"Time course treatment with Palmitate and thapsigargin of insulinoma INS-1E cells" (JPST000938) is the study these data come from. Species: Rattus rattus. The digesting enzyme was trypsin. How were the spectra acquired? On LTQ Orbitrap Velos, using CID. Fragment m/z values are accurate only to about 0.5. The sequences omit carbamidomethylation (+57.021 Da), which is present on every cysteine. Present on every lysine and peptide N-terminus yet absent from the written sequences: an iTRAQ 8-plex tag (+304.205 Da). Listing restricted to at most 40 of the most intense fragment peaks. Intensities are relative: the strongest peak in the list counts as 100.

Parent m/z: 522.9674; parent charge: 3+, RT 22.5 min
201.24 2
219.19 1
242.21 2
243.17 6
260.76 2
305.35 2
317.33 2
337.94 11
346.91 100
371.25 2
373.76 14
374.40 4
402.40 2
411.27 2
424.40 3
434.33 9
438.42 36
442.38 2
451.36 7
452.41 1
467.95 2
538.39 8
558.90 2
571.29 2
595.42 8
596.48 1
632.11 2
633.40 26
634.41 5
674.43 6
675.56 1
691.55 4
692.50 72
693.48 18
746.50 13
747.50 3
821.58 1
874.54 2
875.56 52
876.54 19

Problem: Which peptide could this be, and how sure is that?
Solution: EAQLEPGSK
Assignment confidence: firm, 99%

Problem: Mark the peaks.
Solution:
mz,ion
337.94,y4-H2O++
346.91,y4++
373.76,b4++
411.27,y5++
434.33,b1+
438.42,b5++
451.36,y1+
452.41,y1+ isotope
538.39,y2+
595.42,y3+
596.48,y3+ isotope
633.40,b3+
634.41,b3+ isotope
674.43,y4-H2O+
675.56,y4-H2O+ isotope
692.50,y4+
693.48,y4+ isotope
746.50,b4+
747.50,b4+ isotope
875.56,b5+
876.54,b5+ isotope

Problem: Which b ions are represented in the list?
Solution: b1, b3, b4 and b5.

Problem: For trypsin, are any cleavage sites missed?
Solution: Zero missed sites.